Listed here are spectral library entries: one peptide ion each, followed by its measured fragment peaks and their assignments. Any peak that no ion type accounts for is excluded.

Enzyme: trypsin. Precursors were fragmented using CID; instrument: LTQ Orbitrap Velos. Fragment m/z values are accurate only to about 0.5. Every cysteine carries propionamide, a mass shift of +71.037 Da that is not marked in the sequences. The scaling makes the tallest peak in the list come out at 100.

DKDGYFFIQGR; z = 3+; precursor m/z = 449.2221
mz:226.13 int:5 b2-H2O+
mz:232.11 int:25 y2+
mz:244.19 int:9 b2+
mz:310.72 int:60 y5++
mz:343.17 int:9 y3-NH3+
mz:360.24 int:100 y3+
mz:361.18 int:10 y3+ isotope
mz:363.52 int:33 b6++
mz:437.13 int:83 b7++
mz:473.34 int:94 y4+
mz:474.31 int:10 y4+ isotope
mz:493.83 int:76 b8++
mz:558.00 int:72 b9++
mz:579.33 int:25 b5+
mz:620.42 int:55 y5+
mz:621.43 int:11 y5+ isotope
mz:726.34 int:52 b6+
mz:727.43 int:9 b6+ isotope
mz:873.42 int:30 b7+
mz:874.41 int:7 b7+ isotope
mz:986.42 int:6 b8+
Assignment confidence: confident, 99%

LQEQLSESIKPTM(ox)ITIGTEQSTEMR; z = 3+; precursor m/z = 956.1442
mz:536.32 int:8 y4+
mz:612.35 int:7 b5+
mz:623.38 int:11 y5+
mz:751.27 int:25 y6+
mz:828.54 int:11 b7+
mz:829.51 int:6 b7+ isotope
mz:856.14 int:36 y15++
mz:858.63 int:26 b15++
mz:880.49 int:11 y7+
mz:881.53 int:7 y7+ isotope
mz:897.42 int:18 b8-H2O+
mz:915.09 int:40 b16++
mz:920.26 int:34 y16++
mz:943.49 int:9 b17++
mz:981.46 int:25 y8+
mz:982.47 int:8 y8+ isotope
mz:994.01 int:7 b18++
mz:1010.52 int:9 b9-H2O+
mz:1020.37 int:31 y18++
mz:1028.53 int:16 b9+
mz:1038.43 int:100 y9+
mz:1039.44 int:44 y9+ isotope
mz:1084.69 int:19 y19++
mz:1128.27 int:53 y20++
mz:1151.51 int:22 y10+
mz:1156.72 int:11 b10+
mz:1184.90 int:26 y21++
mz:1248.49 int:7 y22++
mz:1252.46 int:30 y11+
mz:1253.44 int:15 y11+ isotope
mz:1281.17 int:11 b23++
mz:1313.42 int:36 y23++
Assignment confidence: confident, 99%

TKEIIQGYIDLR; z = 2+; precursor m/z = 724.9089
mz:288.20 int:47 y2+
mz:472.29 int:18 b4+
mz:585.44 int:20 b5+
mz:674.57 int:24 y11++
mz:679.60 int:26 y5+
mz:696.50 int:21 b6-NH3+
mz:715.68 int:100 prec-H2O++
mz:736.48 int:59 y6+
mz:737.46 int:22 y6+ isotope
mz:864.56 int:65 y7+
mz:865.64 int:19 y7+ isotope
mz:959.62 int:19 y8-H2O+
mz:977.66 int:65 y8+
mz:978.80 int:28 y8+ isotope
mz:1046.62 int:17 b9+
mz:1090.72 int:38 y9+
mz:1091.75 int:19 y9+ isotope
mz:1161.70 int:92 b10+
mz:1162.69 int:43 b10+ isotope
mz:1219.74 int:49 y10+
mz:1220.76 int:23 y10+ isotope
Assignment confidence: confident, 99%